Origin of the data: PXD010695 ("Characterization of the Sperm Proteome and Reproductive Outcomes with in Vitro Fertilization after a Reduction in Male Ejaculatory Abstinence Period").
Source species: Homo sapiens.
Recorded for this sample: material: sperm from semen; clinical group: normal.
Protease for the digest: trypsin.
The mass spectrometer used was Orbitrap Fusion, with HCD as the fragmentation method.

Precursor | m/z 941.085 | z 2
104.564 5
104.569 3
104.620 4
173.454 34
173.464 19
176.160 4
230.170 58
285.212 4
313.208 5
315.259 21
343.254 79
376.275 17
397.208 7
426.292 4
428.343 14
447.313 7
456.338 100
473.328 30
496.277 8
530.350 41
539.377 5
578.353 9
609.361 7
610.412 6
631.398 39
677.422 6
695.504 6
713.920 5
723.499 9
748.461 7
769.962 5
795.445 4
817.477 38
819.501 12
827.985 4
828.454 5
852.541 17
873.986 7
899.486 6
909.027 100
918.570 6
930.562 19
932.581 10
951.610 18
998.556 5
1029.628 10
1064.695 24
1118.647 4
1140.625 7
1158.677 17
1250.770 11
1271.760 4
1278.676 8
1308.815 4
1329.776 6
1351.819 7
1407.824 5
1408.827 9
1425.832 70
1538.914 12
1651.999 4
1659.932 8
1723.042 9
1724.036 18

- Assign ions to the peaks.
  [(230.170, "tag ion"), (315.259, "a(1)"), (343.254, "b(1)"), (376.275, "y(1)"), (397.208, "internal PGIE"), (428.343, "a(2)"), (456.338, "b(2)"), (473.328, "y(2)"), (496.277, "internal PGIEV"), (530.350, "y(3)"), (609.361, "internal PGIEVL"), (610.412, "b(4)"), (631.398, "y(4)"), (695.504, "a(5)"), (723.499, "b(5)"), (769.962, "y(12) 2+"), (817.477, "y(5)"), (852.541, "b(6)"), (930.562, "y(6)"), (951.610, "b(7)"), (1029.628, "y(7)"), (1064.695, "b(8)"), (1158.677, "y(8)"), (1250.770, "b(9)"), (1271.760, "y(9)"), (1351.819, "b(10)"), (1407.824, "y(11)-H2O"), (1425.832, "y(11)"), (1538.914, "y(12)")]

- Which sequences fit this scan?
    [TMT6plex]-LLPGIEVLWTGPK[TMT6plex] (confidence 99%)
Another precursor seems to contribute: [TMT6plex]-M[Oxidation]LLC[Carbamidomethyl]EAVAAVMAK[TMT6plex] (2+, m/z 941.02): y(2) 447.313, y(3) 578.353, y(4) 677.422, y(5) 748.461, y(6) 819.501, y(7) 918.570, y(9) 1118.647, y(10) 1278.676